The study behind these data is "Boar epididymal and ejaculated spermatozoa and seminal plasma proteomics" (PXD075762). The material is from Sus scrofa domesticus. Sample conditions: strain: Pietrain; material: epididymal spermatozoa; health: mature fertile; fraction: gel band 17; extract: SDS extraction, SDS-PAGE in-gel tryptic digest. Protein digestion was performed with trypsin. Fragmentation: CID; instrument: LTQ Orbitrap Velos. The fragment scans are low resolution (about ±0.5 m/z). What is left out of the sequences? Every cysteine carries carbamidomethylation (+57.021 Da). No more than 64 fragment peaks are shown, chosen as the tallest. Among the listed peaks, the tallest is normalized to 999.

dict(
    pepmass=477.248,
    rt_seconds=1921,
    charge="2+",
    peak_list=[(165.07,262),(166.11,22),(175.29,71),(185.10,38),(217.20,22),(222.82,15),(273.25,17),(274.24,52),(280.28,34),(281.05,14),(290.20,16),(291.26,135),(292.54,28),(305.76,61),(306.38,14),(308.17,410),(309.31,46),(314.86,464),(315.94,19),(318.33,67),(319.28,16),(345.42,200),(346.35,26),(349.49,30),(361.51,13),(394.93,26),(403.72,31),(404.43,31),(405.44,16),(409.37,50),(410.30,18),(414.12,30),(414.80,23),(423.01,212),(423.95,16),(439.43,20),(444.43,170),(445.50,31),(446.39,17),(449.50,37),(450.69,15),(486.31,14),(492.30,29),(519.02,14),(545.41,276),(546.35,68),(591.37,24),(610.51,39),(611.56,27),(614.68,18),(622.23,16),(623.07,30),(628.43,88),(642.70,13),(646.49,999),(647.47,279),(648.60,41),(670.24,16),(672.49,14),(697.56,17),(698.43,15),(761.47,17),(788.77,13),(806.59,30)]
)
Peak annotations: 175.29 = y_1 +R; 274.24 = y_2 +V; 345.42 = y_3 +A; 444.43 = y_4 +V; 545.41 = y_5 +T; 646.49 = y_6 +T; 806.59 = y_7 +C; 308.17 = b_2 +FC; 409.37 = b_3 +T; 628.43 = y_6-H2O; 314.86 = y_6-H2O²⁺; 492.30 = b_4-H2O; 591.37 = b_5-H2O; 280.28 = a_2; 410.30 = b_3 iso1; 445.50 = y_4 iso1; 546.35 = y_5 iso1; 647.47 = y_6 iso1
Top hit: FCTTVAVR
How sure: 0.99
Calculated monoisotopic mass: 952.4800 Da
Intensity explained: 67%
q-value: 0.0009
Source protein: Lymphocyte antigen 6 family member K (LY6K, A0A4X1UTL0)